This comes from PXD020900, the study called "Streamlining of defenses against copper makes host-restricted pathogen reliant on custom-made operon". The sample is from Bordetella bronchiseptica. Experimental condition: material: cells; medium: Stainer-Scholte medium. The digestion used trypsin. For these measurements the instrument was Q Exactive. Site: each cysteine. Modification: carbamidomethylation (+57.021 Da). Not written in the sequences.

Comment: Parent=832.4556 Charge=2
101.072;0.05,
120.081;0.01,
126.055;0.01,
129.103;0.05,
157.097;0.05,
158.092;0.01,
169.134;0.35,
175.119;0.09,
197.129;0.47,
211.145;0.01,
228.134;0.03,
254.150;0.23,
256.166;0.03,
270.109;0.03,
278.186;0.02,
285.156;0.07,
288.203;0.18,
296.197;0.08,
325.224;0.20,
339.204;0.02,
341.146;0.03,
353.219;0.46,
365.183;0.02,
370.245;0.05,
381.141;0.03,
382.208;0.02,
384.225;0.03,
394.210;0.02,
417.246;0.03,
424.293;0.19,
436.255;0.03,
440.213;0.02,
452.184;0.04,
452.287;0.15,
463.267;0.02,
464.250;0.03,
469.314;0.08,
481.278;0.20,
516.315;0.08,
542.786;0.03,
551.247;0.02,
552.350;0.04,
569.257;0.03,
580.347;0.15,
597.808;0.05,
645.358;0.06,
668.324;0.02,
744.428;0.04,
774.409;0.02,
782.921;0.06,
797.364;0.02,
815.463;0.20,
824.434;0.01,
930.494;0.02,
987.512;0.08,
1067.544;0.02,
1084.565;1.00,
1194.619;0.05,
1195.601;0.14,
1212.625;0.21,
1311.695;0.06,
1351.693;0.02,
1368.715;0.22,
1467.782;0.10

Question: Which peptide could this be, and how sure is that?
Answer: VPVGVQPGDAVEVEIR
Est. probability: 99%
Not ruled out: nothing close

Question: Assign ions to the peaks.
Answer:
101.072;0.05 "Imm-Q",
120.081;0.01 "unassigned",
126.055;0.01 "unassigned",
129.103;0.05 "internal VG-CO",
157.097;0.05 "internal VG",
158.092;0.01 "y1-NH3",
169.134;0.35 "a2",
175.119;0.09 "y1",
197.129;0.47 "b2",
211.145;0.01 "unassigned",
228.134;0.03 "internal VQ",
254.150;0.23 "internal PVG",
256.166;0.03 "internal VGV",
270.109;0.03 "internal PGD",
278.186;0.02 "b3-H2O",
285.156;0.07 "internal GVQ",
288.203;0.18 "y2",
296.197;0.08 "b3",
325.224;0.20 "a4",
339.204;0.02 "unassigned",
341.146;0.03 "internal PGDA",
353.219;0.46 "b4",
365.183;0.02 "unassigned",
370.245;0.05 "unassigned",
381.141;0.03 "unassigned",
382.208;0.02 "internal GVQP",
384.225;0.03 "internal VGVQ",
394.210;0.02 "unassigned",
417.246;0.03 "y3",
424.293;0.19 "a5",
436.255;0.03 "unassigned",
440.213;0.02 "internal PGDAV",
452.184;0.04 "unassigned",
452.287;0.15 "b5",
463.267;0.02 "unassigned",
464.250;0.03 "unassigned",
469.314;0.08 "unassigned",
481.278;0.20 "internal PVGVQ",
516.315;0.08 "y4",
542.786;0.03 "y10^2",
551.247;0.02 "unassigned",
552.350;0.04 "a6",
569.257;0.03 "internal PGDAVE",
580.347;0.15 "b6",
597.808;0.05 "y11-H2O^2",
645.358;0.06 "y5",
668.324;0.02 "unassigned",
744.428;0.04 "y6",
774.409;0.02 "y15-NH3^2",
782.921;0.06 "y15^2",
797.364;0.02 "unassigned",
815.463;0.20 "y7",
824.434;0.01 "unassigned",
930.494;0.02 "y8",
987.512;0.08 "y9",
1067.544;0.02 "y10-NH3",
1084.565;1.00 "y10",
1194.619;0.05 "y11-H2O",
1195.601;0.14 "y11-NH3",
1212.625;0.21 "y11",
1311.695;0.06 "y12",
1351.693;0.02 "y13-NH3",
1368.715;0.22 "y13",
1467.782;0.10 "y14"

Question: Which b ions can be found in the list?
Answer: b2, b3, b4, b5 and b6.